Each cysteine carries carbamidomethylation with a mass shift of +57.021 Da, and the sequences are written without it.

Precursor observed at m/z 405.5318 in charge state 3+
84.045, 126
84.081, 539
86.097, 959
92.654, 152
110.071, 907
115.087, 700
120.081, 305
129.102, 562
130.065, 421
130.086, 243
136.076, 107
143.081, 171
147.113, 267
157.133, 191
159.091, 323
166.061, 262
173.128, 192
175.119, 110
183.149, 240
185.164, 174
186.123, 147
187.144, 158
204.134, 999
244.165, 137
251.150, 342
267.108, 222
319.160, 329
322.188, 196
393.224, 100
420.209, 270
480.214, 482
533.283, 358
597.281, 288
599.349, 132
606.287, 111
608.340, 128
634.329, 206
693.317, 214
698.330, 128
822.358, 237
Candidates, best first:
#1 AAIHESWTDGK 99%
Modified residues: none
Chemical formula: C53H79N15O18
Explained intensity: 70%
Bond coverage: 9 of 10
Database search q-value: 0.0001
From protein: Actinin alpha 4 (ACTN4, A0A671W9K9)
Residues: 478-488
Measured neutral mass: 1213.574 Da
Stretches of unproven order: none
Matched peaks:
  84.045 imm. E-H2O
  84.081 imm. K-NH3
  86.097 imm. L/I
  110.071 imm. H
  115.087 a2
  129.102 y1-H2O
  130.086 y1-NH3
  143.081 b2
  147.113 y1
  159.091 imm. W
  186.123 y2-H2O
  204.134 y2
  251.150 internal-IH
  267.108 internal-HE
  319.160 y3
  322.188 internal-AIH
  393.224 b4
  420.209 y4
  480.214 y8^2
  606.287 y5
  693.317 y6
  822.358 y7

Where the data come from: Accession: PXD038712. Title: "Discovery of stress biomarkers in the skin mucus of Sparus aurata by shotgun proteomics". The specimen is from Sparus aurata. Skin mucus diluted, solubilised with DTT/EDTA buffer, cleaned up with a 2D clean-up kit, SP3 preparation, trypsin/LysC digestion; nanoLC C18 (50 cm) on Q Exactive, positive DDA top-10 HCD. The sample: material: skin mucus; treatment: hypoxia. The proteins underwent trypsin digestion. The experiment used Q Exactive as its mass spectrometer.